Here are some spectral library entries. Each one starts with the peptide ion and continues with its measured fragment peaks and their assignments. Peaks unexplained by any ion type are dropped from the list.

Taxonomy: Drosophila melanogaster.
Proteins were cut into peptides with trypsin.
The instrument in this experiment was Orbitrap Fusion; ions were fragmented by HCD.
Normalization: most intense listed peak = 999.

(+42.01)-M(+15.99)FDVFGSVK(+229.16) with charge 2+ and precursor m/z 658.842
120.081:99 [F immonium]
162.058:45 [a1]
190.053:999 [b1]
230.170:230 [whole tag]
235.107:44 [int FD-CO]
263.102:159 [int FD]
337.121:47 [b2]
362.170:55 [int FDV]
376.275:446 [y1]
388.149:59 [b3-CH4SO]
452.147:195 [b3]
475.343:152 [y2]
551.216:32 [b4]
562.375:125 [y3]
601.386:33 [y4-H2O]
619.396:478 [y4]
748.454:35 [y5-H2O]
766.464:552 [y5]
865.533:77 [y6]
980.559:29 [y7]
Match confidence: secure

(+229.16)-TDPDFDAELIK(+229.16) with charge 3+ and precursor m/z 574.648
120.081:330 [F immonium]
159.076:38 [int DA-CO]
187.071:34 [int DA]
201.087:79 [int AE]
213.087:28 [int DP]
230.170:180 [whole tag]
263.102:175 [int DF]
316.113:27 [int DAE]
331.217:44 [b1]
376.275:920 [y1]
446.244:631 [b2]
475.181:47 [int DPDF]
489.359:937 [y2]
543.296:59 [b3]
602.443:388 [y3]
658.323:999 [b4]
713.474:41 [y4-H2O]
731.485:141 [y4]
777.396:30 [a5]
802.522:53 [y5]
805.391:128 [b5]
920.418:572 [b6]
991.455:192 [b7]
1092.502:70 [a8]
1120.497:274 [b8]
Match confidence: secure